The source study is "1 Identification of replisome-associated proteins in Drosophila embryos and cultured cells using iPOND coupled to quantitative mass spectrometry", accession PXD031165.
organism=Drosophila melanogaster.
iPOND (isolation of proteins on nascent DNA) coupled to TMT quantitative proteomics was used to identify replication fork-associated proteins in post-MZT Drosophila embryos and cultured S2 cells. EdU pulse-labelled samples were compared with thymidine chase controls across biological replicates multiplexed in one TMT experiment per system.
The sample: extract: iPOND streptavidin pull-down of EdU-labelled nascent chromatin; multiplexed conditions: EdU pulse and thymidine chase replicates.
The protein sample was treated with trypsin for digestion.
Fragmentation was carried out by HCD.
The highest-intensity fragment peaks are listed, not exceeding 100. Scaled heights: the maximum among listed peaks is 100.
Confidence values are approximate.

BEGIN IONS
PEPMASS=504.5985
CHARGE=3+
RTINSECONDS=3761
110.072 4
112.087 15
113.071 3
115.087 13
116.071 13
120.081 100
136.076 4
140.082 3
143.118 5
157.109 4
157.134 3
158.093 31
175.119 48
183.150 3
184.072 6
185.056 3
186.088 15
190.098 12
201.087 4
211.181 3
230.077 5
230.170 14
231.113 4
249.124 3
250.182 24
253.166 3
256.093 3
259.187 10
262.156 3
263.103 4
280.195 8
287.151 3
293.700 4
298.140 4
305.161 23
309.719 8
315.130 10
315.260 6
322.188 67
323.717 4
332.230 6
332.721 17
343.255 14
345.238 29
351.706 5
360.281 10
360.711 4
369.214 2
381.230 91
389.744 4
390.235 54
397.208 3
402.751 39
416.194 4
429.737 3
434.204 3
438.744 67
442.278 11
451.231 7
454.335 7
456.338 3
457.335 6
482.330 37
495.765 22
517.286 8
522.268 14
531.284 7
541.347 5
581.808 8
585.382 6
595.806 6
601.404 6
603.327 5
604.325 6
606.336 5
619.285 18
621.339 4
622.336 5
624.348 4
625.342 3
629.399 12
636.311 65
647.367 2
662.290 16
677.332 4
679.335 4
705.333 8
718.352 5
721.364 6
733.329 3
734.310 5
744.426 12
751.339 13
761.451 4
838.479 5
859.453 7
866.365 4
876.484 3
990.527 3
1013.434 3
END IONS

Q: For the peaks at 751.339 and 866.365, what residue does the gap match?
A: The distance between the peaks is 115.026, which fits the residue mass of aspartate (D), 115.027.

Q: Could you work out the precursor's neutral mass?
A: Taking the proton mass 1.00728 off the m/z and then multiplying by 3 gives 1510.774 Da.

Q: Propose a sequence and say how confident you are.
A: [TMT6plex]-LRFDDNAEFR (99%)

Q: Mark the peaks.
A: 175.119 is y1, 322.188 is y2, 451.231 is y3, 522.268 is y4, 636.311 is y5, 751.339 is y6, 866.365 is y7, 1013.434 is y8, 343.255 is b1, 250.182 is b2^2, 323.717 is b3^2, 761.451 is b4, 381.230 is b4^2, 876.484 is b5, 438.744 is b5^2, 990.527 is b6, 495.765 is b6^2, 531.284 is b7^2, 595.806 is b8^2, 157.109 is y1-18, 158.093 is y1-17, 305.161 is y2-17, 434.204 is y3-17, 619.285 is y5-17, 733.329 is y6-18, 734.310 is y6-17, 482.330 is b2-17, 629.399 is b3-17, 744.426 is b4-17, 859.453 is b5-17, 429.737 is b5-18^2, 315.260 is a1, 186.088 is NA internal, 201.087 is AE internal, 230.077 is DN internal, 263.103 is FD internal, 315.130 is NAE internal, 112.087 is imm R-17, 120.081 is imm F, 230.170 is cleaved tag

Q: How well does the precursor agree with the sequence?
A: The error is +0.4 ppm relative to the theoretical m/z of 504.5983.

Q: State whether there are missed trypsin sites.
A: 1, namely after R2.

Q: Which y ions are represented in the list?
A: y1, y2, y3, y4, y5, y6, y7 and y8.

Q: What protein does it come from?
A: Succinate--CoA ligase [ADP-forming] subunit beta, mitochondrial (ScsbetaA, Q95U38), residues 261 to 270.